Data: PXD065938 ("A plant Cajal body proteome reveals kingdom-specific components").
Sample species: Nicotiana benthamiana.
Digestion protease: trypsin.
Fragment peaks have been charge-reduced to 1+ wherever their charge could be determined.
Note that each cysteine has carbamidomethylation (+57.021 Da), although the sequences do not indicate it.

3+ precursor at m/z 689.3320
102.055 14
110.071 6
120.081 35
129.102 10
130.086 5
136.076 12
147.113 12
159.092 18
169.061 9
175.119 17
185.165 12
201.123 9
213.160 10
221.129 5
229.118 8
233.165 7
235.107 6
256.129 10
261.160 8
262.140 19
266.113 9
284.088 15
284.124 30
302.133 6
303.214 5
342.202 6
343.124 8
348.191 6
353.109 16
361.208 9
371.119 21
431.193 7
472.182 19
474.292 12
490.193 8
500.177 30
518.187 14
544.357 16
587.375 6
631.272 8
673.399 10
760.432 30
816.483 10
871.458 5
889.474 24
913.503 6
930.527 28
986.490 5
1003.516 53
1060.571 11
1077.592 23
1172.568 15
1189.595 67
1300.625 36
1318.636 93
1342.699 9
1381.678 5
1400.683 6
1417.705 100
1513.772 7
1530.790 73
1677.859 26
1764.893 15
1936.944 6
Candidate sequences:
* EGDSFLVEWNESEGAIKR [confident, 99%]
Theoretical neutral mass: 2064.9752 Da | Share of listed intensity explained: 71% | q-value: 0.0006 | Precursor neutral mass: 2064.974 Da | Order not shown by the fragments: G2-D3, G14-I16
Ion assignments: a1 at 102.055 | F immonium at 120.081 | W immonium at 159.092 | b2-18 at 169.061 | y1 at 175.119 | internal-LV-28 at 185.165 | internal-VE-28 at 201.123 | internal-LV at 213.160 | internal-VE at 229.118 | internal-FL-28 at 233.165 | internal-SF at 235.107 | internal-FL at 261.160 | b3-18 at 284.088 | y2 at 303.214 | internal-LVE at 342.202 | internal-SFL at 348.191 | b4-18 at 371.119 | b5-18 at 518.187 | y5 at 544.357 | b6-18 at 631.272 | y6 at 673.399 | y7 at 760.432 | y8-18 at 871.458 | y8 at 889.474 | y9-17 at 986.490 | y9 at 1003.516 | y10-17 at 1172.568 | y10 at 1189.595 | y11-18 at 1300.625 | y11 at 1318.636 | y12-17 at 1400.683 | y12 at 1417.705 | y13-17 at 1513.772 | y13 at 1530.790 | y14 at 1677.859 | y15 at 1764.893 | y17 at 1936.944